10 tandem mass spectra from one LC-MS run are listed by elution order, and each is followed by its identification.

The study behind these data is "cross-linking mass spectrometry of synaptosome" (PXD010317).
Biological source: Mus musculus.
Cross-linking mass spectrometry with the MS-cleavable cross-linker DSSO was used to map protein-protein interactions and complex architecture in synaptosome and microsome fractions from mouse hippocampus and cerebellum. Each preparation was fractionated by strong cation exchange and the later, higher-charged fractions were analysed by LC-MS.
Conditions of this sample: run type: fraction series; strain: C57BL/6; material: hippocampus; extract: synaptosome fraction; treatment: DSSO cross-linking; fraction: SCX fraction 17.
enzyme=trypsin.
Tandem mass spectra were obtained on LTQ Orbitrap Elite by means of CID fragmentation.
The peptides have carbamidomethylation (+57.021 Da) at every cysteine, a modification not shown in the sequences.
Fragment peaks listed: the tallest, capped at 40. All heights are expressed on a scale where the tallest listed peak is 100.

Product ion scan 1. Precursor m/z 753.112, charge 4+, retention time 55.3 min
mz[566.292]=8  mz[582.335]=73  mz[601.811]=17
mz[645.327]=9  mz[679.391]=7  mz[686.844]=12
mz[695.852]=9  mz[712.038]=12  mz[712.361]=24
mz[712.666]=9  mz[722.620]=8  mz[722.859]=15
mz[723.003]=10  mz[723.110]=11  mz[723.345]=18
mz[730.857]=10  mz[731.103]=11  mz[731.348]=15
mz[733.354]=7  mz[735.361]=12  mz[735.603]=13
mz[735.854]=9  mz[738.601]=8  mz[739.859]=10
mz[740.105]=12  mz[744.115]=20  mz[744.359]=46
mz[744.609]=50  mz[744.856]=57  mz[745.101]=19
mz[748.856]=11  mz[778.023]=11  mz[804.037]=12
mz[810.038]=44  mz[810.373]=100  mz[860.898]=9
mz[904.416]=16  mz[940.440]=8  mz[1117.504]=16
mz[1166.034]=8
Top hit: RTLPNPPPEEASTGTQSTYSTM[+15.9949]GTASRR
Confidence: 0.90
Interpreted peaks:
810.373: y15^2
582.335: b5
810.038: y23^3
601.811: b11^2
904.416: y17^2
1117.504: y21^2
731.348: y13^2
686.844: b13-H2O^2
748.856: prec-NH3^4
695.852: b13^2
860.898: y16^2
645.327: b12^2
1166.034: y22^2
566.292: b10^2
679.391: b6

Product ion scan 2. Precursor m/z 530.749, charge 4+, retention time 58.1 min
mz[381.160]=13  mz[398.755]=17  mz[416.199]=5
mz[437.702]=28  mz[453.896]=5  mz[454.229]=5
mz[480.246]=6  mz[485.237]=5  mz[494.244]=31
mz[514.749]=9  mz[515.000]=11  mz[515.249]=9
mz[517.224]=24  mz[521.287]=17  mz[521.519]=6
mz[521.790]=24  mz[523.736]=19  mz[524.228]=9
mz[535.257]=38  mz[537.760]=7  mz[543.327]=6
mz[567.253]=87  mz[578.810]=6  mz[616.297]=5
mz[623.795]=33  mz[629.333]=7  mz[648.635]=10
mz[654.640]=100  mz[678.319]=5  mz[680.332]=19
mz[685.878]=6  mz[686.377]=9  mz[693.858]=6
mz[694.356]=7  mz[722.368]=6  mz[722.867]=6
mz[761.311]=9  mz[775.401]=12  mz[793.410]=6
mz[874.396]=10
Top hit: SADKDPM[+15.9949]LLSGTHVM[+15.9949]EGSGR
Confidence: 0.90
Interpreted peaks:
654.640: y18^3
567.253: y11^2
535.257: y15^3
623.795: y12^2
494.244: b9^2
437.702: b8^2
517.224: b5
680.332: y13^2
523.736: y10^2
381.160: b7^2
515.000: prec-CH4SO^4 iso1
874.396: b8
761.311: b7
515.249: prec-CH4SO^4 iso2
514.749: prec-CH4SO^4
537.760: b10^2
416.199: y12^3
454.229: y13^3 iso1
616.297: y17^3
453.896: y13^3
678.319: y19^3
485.237: b9-H2O^2

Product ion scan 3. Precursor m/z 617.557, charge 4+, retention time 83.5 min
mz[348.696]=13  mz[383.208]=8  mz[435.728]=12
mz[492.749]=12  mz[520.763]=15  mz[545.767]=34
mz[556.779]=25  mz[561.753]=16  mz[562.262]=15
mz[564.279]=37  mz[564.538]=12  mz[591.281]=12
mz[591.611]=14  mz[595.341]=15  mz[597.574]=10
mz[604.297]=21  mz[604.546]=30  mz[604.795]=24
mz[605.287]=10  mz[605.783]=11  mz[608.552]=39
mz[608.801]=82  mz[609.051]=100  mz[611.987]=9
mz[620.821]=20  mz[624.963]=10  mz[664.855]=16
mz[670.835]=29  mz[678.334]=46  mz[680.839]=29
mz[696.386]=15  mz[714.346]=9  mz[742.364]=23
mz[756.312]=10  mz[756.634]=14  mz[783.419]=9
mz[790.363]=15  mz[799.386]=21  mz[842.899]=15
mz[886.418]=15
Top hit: RPPMLTSSNQDLSPHIAGVGDM[+15.9949]K
Confidence: 0.90
Interpreted peaks:
678.334: y13^2
564.279: y11^2
670.835: b12^2
556.779: b10^2
742.364: y14^2
799.386: y15^2
620.821: y12^2
520.763: y10^2
696.386: b6
886.418: y17^2
595.341: b5
842.899: y16^2
591.611: y17^3 iso1
348.696: b6^2
435.728: b8^2
492.749: b9^2
591.281: y17^3
605.783: b11-NH3^2
624.963: y18^3
605.287: b11-H2O^2
783.419: b7
714.346: b13^2
383.208: b7-H2O^2

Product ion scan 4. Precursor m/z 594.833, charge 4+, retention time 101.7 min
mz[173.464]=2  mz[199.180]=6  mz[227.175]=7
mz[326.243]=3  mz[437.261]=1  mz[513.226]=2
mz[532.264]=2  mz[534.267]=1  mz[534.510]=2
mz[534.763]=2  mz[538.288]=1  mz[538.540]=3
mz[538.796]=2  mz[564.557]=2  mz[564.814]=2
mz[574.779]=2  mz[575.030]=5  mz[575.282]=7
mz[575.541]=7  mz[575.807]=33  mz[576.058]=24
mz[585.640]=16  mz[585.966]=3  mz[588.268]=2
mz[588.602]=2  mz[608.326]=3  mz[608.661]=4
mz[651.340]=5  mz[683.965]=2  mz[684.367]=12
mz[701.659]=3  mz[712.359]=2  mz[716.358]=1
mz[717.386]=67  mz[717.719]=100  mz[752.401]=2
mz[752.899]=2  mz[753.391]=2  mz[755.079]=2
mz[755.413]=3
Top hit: LIVVEYRPLEQPHPGIM[+15.9949]QLK
Confidence: 0.90
Interpreted peaks:
717.719: y18^3 iso1
717.386: y18^3
684.367: y17^3
227.175: b2
199.180: a2
651.340: y16^3
608.661: y15^3 iso1
755.413: y19^3 iso1
608.326: y15^3
538.540: y18^4 iso1
326.243: b3
752.899: y13^2 iso1
538.796: y18^4 iso2
752.401: y13^2
755.079: y19^3
437.261: b7^2
538.288: y18^4

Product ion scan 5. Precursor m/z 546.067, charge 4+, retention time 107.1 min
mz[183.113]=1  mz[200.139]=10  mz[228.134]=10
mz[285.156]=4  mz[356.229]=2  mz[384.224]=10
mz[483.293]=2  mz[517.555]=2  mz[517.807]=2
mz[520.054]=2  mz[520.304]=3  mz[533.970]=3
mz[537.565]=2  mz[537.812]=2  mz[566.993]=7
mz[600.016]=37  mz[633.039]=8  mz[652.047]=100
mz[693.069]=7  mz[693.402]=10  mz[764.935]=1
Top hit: NLGVVVAPHALRLPEEPITR
Confidence: 0.90
Interpreted peaks:
652.047: y18^3
600.016: y16^3
228.134: b2
384.224: b4
200.139: a2
633.039: y17^3
566.993: y15^3
285.156: b3
533.970: y14^3
483.293: b5
356.229: a4
517.807: y19^4 iso1
517.555: y19^4
764.935: y13^2

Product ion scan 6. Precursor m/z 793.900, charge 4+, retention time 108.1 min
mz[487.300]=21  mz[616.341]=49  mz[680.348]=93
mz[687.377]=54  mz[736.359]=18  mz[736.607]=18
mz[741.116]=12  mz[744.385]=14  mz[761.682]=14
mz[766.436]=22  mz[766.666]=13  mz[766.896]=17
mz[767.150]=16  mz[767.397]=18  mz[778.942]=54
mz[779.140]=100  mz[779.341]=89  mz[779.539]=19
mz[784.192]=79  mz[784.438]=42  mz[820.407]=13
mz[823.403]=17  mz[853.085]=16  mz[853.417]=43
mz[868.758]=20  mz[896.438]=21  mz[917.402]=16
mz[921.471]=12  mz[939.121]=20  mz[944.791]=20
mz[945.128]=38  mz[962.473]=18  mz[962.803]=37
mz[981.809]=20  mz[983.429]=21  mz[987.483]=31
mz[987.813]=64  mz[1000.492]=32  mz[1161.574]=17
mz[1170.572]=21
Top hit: VLQTQLDTLRQGQEHIGSSCSFAEQALR
Confidence: 0.90
Interpreted peaks:
987.813: y26^3 iso1
687.377: y6
616.341: y5
853.417: b23^3 iso1
945.128: y25^3 iso1
962.803: b26^3 iso1
987.483: y26^3
487.300: y4
944.791: y25^3
962.473: b26^3
1161.574: b21-NH3^2
853.085: b23^3
921.471: y8

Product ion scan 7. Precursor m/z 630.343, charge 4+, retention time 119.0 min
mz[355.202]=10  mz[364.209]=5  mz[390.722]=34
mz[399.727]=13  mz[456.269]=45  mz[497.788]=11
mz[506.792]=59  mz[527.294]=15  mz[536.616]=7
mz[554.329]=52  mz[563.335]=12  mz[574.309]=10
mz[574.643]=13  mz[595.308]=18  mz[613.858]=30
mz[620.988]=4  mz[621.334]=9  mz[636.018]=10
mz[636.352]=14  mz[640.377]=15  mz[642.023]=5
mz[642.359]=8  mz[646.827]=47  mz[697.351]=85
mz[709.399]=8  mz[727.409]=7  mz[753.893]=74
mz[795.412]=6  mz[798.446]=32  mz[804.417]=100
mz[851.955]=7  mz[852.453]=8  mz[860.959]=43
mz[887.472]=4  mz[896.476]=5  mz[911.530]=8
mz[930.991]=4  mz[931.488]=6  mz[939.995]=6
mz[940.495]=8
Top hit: RADLAISAITITPERESVVDFSK
Confidence: 0.90
Interpreted peaks:
804.417: y14^2
697.351: y12^2
753.893: y13^2
506.792: b10^2
554.329: b11-H2O^2
646.827: y11^2
456.269: b9^2
860.959: y15^2
390.722: b8-H2O^2
798.446: b8
613.858: b12^2
595.308: y5
640.377: b6
527.294: b5
574.643: y15^3 iso1
399.727: b8^2
563.335: b11^2
497.788: b10-H2O^2
355.202: b7-H2O^2
574.309: y15^3
940.495: y17^2 iso1
852.453: y15-NH3^2
642.359: b18^3 iso1
911.530: b9
709.399: b7-H2O
727.409: b7
851.955: y15-H2O^2
536.616: y14^3
939.995: y17^2
931.488: y17-NH3^2
795.412: y14-H2O^2
642.023: b18^3
896.476: y16^2
364.209: b7^2
930.991: y17-H2O^2
887.472: y16-H2O^2

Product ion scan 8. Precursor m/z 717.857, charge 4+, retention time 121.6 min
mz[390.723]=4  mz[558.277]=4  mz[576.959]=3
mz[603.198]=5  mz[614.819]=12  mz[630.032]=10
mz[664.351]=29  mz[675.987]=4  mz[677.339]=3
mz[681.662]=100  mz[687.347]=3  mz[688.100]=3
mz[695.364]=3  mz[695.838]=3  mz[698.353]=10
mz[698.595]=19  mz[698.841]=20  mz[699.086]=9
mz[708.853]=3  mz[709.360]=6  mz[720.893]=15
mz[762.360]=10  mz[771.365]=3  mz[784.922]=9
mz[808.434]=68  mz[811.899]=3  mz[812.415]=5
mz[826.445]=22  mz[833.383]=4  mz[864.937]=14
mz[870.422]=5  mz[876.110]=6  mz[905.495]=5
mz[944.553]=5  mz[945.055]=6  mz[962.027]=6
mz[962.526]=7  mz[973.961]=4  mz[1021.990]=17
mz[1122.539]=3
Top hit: ELSIHFVPGCCQLVEEEVNIPSRR
Confidence: 0.90
Interpreted peaks:
681.662: y17^3
808.434: b7-H2O
664.351: y11^2
826.445: b7
1021.990: y17^2
720.893: y12^2
864.937: y14^2
614.819: y10^2
762.360: b13-H2O^2
784.922: y13^2
709.360: b6-H2O
603.198: internal PGCCQ
905.495: b8-H2O
576.959: y14^3
811.899: b14-H2O^2
771.365: b13^2
1122.539: b10-H2O

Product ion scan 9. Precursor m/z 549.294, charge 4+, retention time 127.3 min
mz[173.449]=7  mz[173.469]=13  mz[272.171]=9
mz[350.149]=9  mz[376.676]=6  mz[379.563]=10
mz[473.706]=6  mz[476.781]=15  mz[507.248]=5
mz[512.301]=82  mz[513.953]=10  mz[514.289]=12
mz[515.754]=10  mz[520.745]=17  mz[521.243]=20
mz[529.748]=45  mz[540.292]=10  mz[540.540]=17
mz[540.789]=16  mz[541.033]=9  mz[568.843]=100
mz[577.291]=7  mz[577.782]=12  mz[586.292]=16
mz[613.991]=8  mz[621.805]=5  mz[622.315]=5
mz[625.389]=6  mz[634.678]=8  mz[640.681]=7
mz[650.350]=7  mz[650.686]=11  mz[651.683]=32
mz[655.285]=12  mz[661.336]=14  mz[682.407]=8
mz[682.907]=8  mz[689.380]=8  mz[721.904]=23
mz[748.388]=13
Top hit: EDRMALDNLLANLPQAKPGK
Confidence: 0.90
Interpreted peaks:
568.843: y11^2
512.301: y10^2
529.748: b9^2
521.243: b9-NH3^2
520.745: b9-H2O^2
586.292: b10^2
476.781: y9^2
577.782: b10-NH3^2
379.563: y11^3
682.907: y13^2 iso1
682.407: y13^2
577.291: b10-H2O^2
625.389: y12^2
621.805: b11^2

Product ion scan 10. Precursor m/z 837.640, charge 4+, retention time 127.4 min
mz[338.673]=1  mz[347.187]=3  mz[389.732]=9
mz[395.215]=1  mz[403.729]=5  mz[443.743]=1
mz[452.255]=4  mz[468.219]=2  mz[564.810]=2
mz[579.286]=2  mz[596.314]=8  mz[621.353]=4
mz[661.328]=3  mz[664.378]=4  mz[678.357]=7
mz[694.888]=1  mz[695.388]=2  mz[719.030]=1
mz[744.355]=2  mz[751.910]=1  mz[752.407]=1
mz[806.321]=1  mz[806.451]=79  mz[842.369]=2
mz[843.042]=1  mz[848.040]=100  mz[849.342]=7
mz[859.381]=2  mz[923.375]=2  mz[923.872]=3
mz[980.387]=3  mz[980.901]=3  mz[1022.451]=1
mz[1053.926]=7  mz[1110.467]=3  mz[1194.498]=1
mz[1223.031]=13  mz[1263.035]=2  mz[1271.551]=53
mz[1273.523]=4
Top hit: KPAQGNPLPPQIFNGDRYCGDYDSFFESK
Confidence: 0.90
Interpreted peaks:
848.040: y21^3
806.451: b8
1271.551: y21^2
1223.031: y20^2
596.314: b6
1053.926: y17^2
403.729: b8^2
621.353: b12^2
452.255: b9^2
347.187: b7^2
980.387: y16^2
923.872: y15^2 iso1
1110.467: y18^2
923.375: y15^2
744.355: y6
468.219: internal PAQGN
859.381: y7
1263.035: y21-NH3^2
579.286: b6-NH3
564.810: b11^2
695.388: b13^2 iso1
1022.451: y8
752.407: b14^2 iso1
338.673: b7-NH3^2
694.888: b13^2
751.910: b14^2
1194.498: y10
395.215: b8-NH3^2
443.743: b9-NH3^2